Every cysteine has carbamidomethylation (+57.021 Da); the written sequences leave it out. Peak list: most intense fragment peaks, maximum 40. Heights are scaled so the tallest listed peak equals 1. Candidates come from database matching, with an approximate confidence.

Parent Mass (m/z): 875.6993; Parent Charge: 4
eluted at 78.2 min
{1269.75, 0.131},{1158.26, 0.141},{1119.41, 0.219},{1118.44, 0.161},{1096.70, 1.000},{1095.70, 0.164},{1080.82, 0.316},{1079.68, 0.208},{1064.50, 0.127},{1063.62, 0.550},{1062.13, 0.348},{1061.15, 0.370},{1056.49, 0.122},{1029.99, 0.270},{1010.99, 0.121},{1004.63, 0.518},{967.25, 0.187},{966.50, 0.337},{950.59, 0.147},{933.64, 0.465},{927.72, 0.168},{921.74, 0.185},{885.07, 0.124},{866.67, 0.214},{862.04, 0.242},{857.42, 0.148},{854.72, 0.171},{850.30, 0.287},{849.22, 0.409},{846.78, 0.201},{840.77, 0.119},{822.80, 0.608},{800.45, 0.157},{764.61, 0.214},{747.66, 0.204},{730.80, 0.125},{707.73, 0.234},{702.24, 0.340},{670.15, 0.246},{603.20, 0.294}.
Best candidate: SFQHLLQTLNRPDSELQLSTGN(+0.98)GLFVNNDLK, 0.70; other, 0.30
Neutral mass: 3498.768 Da
Peak assignments:
m/z 603.20: y(5)+
m/z 670.15: b(17)+++ or b(11)++
m/z 702.24: y(6)+
m/z 707.73: b(18)+++
m/z 846.78: b(23)+++
m/z 849.22: y(7)+
m/z 850.30: y(7)+ M+1
m/z 933.64: b(25)+++
m/z 966.50: b(26)+++ or y(18)-H2O++
m/z 1004.63: b(17)++ or b(27)+++
m/z 1061.15: b(18)++
m/z 1095.70: b(19)-H2O++
m/z 1269.75: b(23)++

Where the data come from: Proteolysis: trypsin. Fragmentation = CID. Low-resolution MS/MS; allow 0.5 m/z on fragment masses.